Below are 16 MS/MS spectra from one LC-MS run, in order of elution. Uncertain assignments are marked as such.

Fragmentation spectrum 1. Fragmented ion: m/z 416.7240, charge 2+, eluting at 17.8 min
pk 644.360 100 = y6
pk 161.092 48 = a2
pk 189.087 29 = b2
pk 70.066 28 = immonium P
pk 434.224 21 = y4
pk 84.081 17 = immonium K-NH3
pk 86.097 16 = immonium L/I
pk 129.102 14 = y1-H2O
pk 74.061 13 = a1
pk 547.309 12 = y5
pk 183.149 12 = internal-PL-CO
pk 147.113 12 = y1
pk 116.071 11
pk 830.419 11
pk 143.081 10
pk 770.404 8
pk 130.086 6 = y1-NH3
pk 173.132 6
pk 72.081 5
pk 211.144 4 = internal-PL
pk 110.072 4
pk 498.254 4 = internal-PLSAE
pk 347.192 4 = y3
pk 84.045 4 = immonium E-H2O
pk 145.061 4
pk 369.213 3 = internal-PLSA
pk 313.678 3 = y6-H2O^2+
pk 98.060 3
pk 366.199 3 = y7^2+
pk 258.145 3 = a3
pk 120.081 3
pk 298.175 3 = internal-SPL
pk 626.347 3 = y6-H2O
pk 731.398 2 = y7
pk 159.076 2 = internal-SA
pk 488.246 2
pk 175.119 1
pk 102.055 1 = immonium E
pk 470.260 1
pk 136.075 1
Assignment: TSPLSAEK [confident, 99%]
Mods: none
Intensity explained: 84%
Bonds covered: 6 of 7
Protein: Partner and localizer of BRCA2 (PALB2, Q86YC2)

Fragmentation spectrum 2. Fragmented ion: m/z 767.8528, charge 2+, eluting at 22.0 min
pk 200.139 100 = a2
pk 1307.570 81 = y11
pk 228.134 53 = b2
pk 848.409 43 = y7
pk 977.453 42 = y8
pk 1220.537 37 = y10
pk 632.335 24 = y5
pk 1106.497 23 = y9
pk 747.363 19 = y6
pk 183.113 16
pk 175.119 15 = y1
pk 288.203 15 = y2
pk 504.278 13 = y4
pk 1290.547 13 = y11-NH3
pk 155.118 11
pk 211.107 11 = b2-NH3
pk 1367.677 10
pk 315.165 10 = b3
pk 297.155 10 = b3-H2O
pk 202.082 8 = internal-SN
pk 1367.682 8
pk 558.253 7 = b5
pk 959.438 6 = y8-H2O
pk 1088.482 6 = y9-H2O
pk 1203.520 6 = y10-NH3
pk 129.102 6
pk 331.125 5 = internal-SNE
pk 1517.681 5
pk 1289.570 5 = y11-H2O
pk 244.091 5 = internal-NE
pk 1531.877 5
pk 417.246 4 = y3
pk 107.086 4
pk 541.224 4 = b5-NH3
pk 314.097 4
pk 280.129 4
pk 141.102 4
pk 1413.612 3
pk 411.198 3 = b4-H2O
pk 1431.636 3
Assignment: NLSNEETDQSEIR [confident, 99%]
Mods: none
Intensity explained: 87%
Bonds covered: 11 of 12
Protein: Partner and localizer of BRCA2 (PALB2, Q86YC2)

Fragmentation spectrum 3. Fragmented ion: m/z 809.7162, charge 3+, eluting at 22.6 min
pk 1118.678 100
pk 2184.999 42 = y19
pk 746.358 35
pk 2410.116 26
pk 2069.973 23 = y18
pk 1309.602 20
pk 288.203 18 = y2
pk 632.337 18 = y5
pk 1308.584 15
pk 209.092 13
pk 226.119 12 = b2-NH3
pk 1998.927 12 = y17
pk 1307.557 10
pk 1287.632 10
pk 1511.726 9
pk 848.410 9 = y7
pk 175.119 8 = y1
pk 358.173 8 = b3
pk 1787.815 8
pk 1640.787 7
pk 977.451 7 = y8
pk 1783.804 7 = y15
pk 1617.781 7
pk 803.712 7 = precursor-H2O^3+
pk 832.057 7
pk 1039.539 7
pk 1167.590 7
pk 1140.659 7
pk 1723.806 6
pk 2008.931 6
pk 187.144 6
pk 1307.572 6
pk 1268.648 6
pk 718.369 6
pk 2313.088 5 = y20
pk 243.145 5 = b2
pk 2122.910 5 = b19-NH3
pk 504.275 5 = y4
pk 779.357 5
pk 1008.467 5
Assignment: NKDASKNLNLSNEETDQSEIR plus a sodium ion in place of a proton (+21.982 Da), site not determined [probable, 90%]
Protein: Partner and localizer of BRCA2 (PALB2, Q86YC2)

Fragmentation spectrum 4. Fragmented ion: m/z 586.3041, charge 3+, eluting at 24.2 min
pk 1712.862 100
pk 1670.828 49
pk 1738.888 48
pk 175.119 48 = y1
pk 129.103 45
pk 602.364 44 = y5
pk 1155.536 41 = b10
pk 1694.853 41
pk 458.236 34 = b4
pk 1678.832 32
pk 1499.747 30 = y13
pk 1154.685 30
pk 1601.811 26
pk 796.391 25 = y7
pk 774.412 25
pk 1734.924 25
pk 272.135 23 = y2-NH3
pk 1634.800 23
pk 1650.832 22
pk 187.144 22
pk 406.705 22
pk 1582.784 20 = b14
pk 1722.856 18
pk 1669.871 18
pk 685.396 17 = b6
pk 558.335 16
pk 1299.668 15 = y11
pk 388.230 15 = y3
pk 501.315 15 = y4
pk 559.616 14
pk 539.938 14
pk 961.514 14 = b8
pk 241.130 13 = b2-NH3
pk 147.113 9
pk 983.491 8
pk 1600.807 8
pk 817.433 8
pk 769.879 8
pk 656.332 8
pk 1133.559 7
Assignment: TRAEVKFEGDTLVNR, carrying a sodium ion in place of a proton (+21.982 Da) at an undetermined site [probable, 90%]
Protein: Green fluorescent protein (GFP, P42212)

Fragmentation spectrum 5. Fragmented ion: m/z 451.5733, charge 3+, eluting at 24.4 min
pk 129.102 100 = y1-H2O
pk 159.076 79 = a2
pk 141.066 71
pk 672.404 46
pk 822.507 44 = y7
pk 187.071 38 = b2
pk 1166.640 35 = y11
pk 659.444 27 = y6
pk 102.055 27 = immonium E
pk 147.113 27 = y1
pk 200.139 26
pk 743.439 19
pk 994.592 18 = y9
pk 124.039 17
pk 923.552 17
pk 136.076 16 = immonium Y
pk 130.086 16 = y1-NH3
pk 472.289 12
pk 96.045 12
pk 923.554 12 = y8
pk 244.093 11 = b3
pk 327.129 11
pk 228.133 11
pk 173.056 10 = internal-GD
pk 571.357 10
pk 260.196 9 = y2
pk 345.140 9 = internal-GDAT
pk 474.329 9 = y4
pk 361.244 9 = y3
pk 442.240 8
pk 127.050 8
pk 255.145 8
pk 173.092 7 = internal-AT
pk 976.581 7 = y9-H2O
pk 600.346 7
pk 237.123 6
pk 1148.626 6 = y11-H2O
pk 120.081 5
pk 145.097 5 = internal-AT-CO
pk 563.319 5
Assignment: GEGDATYGKLTLK [confident, 99%]
Mods: none
Intensity explained: 64%
Bonds covered: 10 of 12
Protein: Green fluorescent protein (GFP, P42212)

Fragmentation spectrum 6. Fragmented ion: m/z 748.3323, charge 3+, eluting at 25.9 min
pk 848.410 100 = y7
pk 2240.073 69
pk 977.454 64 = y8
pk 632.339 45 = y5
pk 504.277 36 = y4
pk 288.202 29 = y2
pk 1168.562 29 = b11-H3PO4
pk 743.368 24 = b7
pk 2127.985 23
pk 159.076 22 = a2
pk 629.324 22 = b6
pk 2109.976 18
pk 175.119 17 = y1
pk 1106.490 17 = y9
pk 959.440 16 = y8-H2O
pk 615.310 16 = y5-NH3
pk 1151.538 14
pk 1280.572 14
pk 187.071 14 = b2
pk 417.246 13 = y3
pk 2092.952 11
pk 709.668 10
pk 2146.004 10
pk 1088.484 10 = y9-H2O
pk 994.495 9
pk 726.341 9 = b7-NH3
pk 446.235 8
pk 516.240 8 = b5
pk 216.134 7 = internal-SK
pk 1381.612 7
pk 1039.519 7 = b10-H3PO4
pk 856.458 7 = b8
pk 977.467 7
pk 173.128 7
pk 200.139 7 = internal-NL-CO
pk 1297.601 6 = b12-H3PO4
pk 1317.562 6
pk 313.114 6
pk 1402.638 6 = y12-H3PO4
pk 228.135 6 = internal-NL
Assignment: DASKNLNLS(+79.97)NEETDQSEIR [confident, 98%]
Mods: phosphorylation on S9
Intensity explained: 71%
Bonds covered: 13 of 18
Protein: Partner and localizer of BRCA2 (PALB2, Q86YC2)

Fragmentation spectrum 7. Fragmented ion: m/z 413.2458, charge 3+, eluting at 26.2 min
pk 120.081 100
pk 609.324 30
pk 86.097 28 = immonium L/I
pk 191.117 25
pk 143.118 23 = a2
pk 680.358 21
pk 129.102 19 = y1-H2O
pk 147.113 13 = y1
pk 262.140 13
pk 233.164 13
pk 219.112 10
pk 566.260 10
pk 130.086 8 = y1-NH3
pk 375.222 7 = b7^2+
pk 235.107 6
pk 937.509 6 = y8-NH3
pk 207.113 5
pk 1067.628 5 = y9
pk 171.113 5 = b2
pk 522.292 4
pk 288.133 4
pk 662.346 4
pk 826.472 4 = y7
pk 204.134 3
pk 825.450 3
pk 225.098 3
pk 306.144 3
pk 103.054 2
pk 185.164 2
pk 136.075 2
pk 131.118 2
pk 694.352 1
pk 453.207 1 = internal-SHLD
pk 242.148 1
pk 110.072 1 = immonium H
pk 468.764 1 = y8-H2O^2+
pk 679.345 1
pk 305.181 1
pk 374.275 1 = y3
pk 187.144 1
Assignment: AVIQSHLDVKK [confident, 99%]
Mods: none
Intensity explained: 31%
Bonds covered: 5 of 10
Protein: Partner and localizer of BRCA2 (PALB2, Q86YC2)

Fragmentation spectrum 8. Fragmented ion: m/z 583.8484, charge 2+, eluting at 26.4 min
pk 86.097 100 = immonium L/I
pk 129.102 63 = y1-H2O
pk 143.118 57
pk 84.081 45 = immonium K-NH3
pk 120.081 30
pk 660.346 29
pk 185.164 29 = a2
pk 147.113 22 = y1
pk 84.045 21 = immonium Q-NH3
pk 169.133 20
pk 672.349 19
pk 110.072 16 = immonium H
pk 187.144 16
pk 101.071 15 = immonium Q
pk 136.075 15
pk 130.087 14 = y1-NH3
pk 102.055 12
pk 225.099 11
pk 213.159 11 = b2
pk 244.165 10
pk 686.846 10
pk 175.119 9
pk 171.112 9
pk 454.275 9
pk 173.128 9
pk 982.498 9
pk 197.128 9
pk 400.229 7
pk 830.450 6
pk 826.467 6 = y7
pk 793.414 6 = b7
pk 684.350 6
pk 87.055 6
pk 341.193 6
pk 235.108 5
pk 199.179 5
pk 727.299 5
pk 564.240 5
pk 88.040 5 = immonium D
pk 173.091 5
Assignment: VIQSHLDVKK [likely, 65%]

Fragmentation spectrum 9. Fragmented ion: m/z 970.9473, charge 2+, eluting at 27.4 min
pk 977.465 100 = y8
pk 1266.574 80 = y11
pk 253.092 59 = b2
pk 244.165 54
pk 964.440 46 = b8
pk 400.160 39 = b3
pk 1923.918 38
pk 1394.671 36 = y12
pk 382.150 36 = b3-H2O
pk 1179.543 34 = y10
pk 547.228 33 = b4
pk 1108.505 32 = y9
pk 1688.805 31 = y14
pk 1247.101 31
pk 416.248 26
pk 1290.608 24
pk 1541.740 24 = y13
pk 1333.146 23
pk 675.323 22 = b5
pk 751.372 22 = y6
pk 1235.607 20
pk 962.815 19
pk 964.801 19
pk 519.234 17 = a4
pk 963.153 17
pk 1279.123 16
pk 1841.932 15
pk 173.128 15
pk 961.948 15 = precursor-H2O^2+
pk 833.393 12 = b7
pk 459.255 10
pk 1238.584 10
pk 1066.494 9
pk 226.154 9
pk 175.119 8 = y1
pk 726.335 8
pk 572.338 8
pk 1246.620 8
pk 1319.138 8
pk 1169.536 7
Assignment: HDFFKSAMPEGYVQER [confident, 99%]
Mods: none
Intensity explained: 62%
Bonds covered: 9 of 15
Protein: Green fluorescent protein (GFP, P42212)

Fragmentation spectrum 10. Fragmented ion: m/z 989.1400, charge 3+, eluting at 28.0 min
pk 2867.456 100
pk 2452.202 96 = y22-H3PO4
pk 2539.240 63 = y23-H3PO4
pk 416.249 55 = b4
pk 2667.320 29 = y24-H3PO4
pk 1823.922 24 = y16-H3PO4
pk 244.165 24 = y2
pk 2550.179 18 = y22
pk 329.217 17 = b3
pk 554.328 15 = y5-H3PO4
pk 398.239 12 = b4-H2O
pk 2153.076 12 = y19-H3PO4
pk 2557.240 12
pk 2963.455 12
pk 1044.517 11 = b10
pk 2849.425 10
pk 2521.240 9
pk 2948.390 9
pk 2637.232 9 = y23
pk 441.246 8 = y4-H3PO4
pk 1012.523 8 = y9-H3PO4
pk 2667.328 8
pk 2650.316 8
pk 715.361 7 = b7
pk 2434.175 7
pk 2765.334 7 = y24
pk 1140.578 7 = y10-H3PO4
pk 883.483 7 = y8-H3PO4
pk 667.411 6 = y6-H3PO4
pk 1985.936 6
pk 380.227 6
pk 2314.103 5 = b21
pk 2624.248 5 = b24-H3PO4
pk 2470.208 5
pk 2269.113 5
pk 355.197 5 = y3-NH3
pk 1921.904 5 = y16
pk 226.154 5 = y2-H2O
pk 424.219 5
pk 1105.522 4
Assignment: SLKSPSDTLDGRNENLQESEILS(+79.97)QPK [probable, 90%]
Mods: phosphorylation on S23
Intensity explained: 69%
Bonds covered: 7 of 25
Protein: Partner and localizer of BRCA2 (PALB2, Q86YC2)

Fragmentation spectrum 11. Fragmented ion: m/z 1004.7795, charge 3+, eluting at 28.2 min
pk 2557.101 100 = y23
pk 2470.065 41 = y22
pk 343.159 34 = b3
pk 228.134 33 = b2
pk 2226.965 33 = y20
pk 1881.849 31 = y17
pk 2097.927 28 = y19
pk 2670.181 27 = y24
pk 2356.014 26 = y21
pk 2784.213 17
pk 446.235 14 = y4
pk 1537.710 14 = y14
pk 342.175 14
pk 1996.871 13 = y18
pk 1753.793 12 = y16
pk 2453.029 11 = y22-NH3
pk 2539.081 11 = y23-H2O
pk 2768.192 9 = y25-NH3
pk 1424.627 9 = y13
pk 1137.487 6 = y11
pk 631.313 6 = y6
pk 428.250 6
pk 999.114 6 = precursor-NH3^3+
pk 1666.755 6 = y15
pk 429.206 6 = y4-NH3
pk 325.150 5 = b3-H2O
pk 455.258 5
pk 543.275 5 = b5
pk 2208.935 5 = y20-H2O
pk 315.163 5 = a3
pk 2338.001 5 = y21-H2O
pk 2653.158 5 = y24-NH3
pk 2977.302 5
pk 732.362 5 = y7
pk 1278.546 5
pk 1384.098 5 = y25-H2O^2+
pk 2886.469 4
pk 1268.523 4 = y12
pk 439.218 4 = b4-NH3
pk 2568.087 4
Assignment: NLN(+0.98)LSNEETDQSEIRMSGTC(+57.02)TGQPSSR [likely, 70%]; NLNLSN(+0.98)EETDQSEIRMSGTC(+57.02)TGQPSSR [unlikely, 15%]
The peaks do not settle the modification site.
Protein: Partner and localizer of BRCA2 (PALB2, Q86YC2)

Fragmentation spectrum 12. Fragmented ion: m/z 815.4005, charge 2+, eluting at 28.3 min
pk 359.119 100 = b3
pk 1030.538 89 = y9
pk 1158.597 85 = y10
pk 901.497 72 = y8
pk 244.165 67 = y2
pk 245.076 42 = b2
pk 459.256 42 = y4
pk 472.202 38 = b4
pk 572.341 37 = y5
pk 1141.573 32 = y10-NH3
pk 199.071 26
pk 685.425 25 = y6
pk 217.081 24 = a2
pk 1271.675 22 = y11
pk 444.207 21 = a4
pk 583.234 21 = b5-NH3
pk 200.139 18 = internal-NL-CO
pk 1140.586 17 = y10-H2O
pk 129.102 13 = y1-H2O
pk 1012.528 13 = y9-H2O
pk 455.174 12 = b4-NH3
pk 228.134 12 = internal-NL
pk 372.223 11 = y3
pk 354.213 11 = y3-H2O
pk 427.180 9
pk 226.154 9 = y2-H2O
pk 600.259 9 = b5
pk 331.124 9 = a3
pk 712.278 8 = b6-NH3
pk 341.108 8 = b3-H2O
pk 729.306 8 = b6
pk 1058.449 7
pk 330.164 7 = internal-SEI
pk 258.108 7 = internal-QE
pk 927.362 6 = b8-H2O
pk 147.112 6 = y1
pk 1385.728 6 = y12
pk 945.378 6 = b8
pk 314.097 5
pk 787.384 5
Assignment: N(+0.98)ENLQESEILSQPK [probable, 95%]
Mods: deamidation on N1
Intensity explained: 95%
Bonds covered: 11 of 13
Protein: Partner and localizer of BRCA2 (PALB2, Q86YC2)

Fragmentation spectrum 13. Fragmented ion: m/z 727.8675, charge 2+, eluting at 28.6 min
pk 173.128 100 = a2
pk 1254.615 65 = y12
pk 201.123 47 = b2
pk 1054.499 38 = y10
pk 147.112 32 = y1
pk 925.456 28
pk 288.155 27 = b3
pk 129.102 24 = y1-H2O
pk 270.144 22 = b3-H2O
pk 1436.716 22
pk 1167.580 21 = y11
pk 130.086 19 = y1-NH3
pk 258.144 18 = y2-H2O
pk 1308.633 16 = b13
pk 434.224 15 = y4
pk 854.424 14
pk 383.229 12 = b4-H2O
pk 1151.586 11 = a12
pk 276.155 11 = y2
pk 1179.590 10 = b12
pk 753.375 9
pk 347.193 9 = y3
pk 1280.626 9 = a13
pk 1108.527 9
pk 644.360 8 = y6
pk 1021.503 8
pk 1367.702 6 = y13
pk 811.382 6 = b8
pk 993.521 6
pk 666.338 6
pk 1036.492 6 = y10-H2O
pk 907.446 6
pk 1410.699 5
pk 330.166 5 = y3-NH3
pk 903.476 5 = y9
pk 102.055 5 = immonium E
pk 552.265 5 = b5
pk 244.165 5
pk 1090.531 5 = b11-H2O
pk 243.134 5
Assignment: SLSLEATSPLSAEK with a sodium ion in place of a proton (+21.982 Da) (unlocalised) [probable, 90%]
Protein: Partner and localizer of BRCA2 (PALB2, Q86YC2)

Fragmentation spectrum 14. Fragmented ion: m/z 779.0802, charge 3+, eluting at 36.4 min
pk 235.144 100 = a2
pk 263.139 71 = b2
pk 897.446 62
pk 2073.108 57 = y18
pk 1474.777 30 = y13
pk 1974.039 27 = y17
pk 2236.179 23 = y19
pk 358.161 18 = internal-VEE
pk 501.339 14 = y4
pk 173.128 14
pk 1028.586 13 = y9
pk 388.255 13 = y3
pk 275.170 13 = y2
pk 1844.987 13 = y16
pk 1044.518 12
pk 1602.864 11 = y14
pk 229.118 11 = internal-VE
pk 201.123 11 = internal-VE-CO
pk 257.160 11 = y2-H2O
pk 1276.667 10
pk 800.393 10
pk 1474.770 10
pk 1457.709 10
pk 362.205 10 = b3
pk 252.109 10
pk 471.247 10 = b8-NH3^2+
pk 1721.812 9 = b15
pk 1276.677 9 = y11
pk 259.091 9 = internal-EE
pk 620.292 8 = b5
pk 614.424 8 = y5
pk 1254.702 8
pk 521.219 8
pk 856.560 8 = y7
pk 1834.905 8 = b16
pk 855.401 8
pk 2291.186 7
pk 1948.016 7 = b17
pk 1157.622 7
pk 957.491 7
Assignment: VYVEELKPTPEGDLEILLQK with a sodium ion in place of a proton (+21.982 Da); the site is not settled [probable, 90%]
Protein: Beta-lactoglobulin (LGB, P02754)

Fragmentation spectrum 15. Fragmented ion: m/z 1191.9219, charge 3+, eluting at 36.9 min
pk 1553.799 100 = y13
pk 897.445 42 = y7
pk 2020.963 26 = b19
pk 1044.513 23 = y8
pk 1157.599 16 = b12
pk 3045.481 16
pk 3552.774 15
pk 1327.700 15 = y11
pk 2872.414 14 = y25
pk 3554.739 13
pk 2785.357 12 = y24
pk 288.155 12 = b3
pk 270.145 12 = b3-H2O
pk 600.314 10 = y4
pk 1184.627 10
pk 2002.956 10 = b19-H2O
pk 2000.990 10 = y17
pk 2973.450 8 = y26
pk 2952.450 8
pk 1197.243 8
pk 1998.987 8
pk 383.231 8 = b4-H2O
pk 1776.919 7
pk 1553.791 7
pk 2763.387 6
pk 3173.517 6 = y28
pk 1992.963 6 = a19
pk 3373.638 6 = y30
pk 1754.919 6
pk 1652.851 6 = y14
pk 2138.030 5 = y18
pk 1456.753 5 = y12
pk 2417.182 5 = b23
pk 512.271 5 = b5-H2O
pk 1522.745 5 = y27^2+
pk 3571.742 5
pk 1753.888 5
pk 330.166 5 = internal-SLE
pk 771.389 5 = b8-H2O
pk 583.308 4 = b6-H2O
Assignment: SLSLEATSPLSAEKHSC(+57.02)TVPEGLLFPAEYYVR plus a sodium ion in place of a proton (+21.982 Da), site not determined [probable, 90%]
Protein: Partner and localizer of BRCA2 (PALB2, Q86YC2)

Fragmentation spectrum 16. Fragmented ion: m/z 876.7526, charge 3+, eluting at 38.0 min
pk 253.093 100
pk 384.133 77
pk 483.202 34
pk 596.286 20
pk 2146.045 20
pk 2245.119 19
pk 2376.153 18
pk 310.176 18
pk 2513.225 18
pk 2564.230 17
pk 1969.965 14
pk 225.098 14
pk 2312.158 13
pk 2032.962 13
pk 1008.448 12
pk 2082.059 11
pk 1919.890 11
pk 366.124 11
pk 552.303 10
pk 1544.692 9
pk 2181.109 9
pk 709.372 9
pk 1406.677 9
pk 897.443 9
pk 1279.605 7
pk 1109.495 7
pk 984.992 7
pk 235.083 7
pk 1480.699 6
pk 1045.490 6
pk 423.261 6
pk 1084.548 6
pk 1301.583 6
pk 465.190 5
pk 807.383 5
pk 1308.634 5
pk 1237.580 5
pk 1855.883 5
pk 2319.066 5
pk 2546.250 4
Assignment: not identified

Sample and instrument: The material is from Homo sapiens. Proteolysis was carried out with trypsin. Precursors were fragmented using HCD; instrument: Q Exactive.